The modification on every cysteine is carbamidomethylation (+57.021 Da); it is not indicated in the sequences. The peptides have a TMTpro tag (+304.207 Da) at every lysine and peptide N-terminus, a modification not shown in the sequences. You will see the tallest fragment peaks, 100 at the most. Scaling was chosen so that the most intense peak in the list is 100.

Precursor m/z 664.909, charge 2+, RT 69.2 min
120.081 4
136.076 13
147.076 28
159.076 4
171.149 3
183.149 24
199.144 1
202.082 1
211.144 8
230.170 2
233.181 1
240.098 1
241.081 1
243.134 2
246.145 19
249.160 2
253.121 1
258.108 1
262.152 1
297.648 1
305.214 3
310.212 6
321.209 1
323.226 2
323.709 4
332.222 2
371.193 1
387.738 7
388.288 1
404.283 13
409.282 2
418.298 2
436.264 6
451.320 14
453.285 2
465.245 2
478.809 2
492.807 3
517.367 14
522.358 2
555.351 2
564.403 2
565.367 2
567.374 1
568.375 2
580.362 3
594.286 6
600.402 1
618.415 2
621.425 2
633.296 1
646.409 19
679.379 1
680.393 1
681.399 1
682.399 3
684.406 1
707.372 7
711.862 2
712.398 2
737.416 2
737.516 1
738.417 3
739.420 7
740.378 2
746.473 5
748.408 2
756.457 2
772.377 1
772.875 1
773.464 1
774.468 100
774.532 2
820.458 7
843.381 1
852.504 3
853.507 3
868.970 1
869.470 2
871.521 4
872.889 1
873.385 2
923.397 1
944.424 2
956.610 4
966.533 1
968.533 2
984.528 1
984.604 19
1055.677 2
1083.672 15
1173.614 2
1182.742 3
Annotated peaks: 147.076 y1 +Q | 246.145 y2 +V | 555.351 y5 +PIV | 404.283 b1 +V | 517.367 b2 +L | 646.409 b3 +E | 774.468 b4 +Q | 871.521 b5 +P | 984.604 b6 +I | 1083.672 b7 +V | 1182.742 b8 +V | 756.457 b4-H2O | 853.507 b5-H2O | 618.415 a3 | 746.473 a4 | 956.610 a6 | 1055.677 a7 | 171.149 int. VV-CO | 183.149 int. PI-CO | 199.144 int. VV | 211.144 int. PI | 240.098 int. EQ-H2O | 243.134 int. LE | 258.108 int. EQ | 310.212 int. PIV | 371.193 int. LEQ | 409.282 int. PIVV | 305.214 cleaved tag
Ranking:
1. VLEQPIVVQ (very strong)
Bond coverage: 8 of 8
From protein: Large ribosomal subunit protein mL37 (Mrpl37, Q921S7)
Residues: 335-343
Neutral mass: 1327.803 Da
Cleavage: one end was not made by the enzyme

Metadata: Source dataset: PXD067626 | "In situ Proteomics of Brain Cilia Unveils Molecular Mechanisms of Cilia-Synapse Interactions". Origin (species): Mus musculus. Proximity biotinylation with an Arl13b-TurboID knock-in mouse was used to map the proteome of primary cilia in brain and compare it with kidney cilia. Streptavidin-enriched biotinylated proteins from TurboID and control tissues were quantified by multiplexed TMTpro proteomics after high-pH fractionation. Sample conditions: extract: streptavidin-enriched biotinylated proteins; fraction: fraction 4. Protease: trypsin. Fragmentation: HCD.